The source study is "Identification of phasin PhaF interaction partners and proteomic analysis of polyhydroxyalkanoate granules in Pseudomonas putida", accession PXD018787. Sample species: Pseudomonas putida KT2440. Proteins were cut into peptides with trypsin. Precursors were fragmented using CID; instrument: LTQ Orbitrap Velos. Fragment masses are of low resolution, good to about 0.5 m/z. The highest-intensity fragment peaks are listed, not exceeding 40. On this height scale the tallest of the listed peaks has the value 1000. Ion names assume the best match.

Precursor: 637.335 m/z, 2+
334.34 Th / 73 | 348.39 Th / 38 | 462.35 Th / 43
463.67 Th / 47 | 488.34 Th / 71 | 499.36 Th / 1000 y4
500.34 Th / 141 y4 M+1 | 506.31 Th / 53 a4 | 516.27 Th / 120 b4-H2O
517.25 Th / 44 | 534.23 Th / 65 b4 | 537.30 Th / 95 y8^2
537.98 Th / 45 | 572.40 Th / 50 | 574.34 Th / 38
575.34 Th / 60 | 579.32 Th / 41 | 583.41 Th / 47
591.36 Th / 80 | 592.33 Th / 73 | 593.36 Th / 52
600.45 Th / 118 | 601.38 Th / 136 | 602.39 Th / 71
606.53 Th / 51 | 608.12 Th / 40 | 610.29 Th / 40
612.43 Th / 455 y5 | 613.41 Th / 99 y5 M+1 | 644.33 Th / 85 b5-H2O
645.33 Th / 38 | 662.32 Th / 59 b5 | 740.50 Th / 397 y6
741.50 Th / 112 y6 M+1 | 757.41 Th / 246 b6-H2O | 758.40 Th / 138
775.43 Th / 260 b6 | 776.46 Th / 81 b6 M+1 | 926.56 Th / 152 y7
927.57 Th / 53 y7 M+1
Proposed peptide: EAFWQLPQVR
Chance of being right: 99%
Modifications: none
Theoretical neutral mass: 1272.6615 Da
Cleavages seen: 5 of 9
Taxon: Pseudomonas putida
Observed mass: 1272.655 Da
Residues the ladder does not order: E1-A2, P7-R10